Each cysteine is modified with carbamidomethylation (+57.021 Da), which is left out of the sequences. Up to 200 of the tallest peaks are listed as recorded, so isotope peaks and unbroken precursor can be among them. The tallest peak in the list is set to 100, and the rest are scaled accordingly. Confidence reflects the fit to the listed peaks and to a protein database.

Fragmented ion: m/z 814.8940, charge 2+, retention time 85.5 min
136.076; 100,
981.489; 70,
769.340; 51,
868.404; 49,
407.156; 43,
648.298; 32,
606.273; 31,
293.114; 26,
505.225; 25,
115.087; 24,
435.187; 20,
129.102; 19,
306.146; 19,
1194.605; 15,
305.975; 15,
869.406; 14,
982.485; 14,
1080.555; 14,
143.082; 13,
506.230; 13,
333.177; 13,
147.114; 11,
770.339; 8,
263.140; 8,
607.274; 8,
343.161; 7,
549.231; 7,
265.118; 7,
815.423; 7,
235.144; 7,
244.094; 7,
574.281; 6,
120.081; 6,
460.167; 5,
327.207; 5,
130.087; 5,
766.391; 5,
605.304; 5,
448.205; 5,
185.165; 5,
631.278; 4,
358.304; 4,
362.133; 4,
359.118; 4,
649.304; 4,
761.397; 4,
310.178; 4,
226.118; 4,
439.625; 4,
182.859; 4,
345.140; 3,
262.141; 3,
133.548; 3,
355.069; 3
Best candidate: (+43.01)-VYENVIVYTGDADK
Probability correct: 85%
Modified residues: carbamylation on the N-terminus | Precursor error: +0.3 ppm | Intensity explained: 89% | Cleavages seen: 13 of 13 | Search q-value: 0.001 | Order not fixed by the main ion series: none
Labelled peaks: 115.087: a(1) | 129.102: y(1)-H2O | 130.087: y(1)-NH3 | 136.076: imm. Y | 143.082: b(1) | 147.114: y(1) | 235.144: int VY-CO | 244.094: int EN | 262.141: y(2) | 263.140: int VY | 265.118: int YT | 293.114: int YE | 306.146: b(2) | 333.177: y(3) | 343.161: int ENV | 345.140: int TGDA | 359.118: int GDAD | 407.156: int YEN | 435.187: b(3) | 448.205: y(4) | 505.225: y(5) | 506.230: y(5) 13C | 549.231: b(4) | 606.273: y(6) | 607.274: y(6) 13C | 631.278: b(5)-NH3 | 648.298: b(5) | 649.304: b(5) 13C | 769.340: y(7) | 770.339: y(7) 13C | 868.404: y(8) | 869.406: y(8) 13C | 981.489: y(9) | 982.485: y(9) 13C | 1080.555: y(10) | 1194.605: y(11)

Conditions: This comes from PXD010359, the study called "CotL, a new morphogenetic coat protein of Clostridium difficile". The sample was prepared from Clostridioides difficile 630. Sample details: strain: 630; material: spores; extract: total spore proteins, urea 8 M. The sample was digested using trypsin. MS2 spectra: HCD, acquired on Q Exactive HF.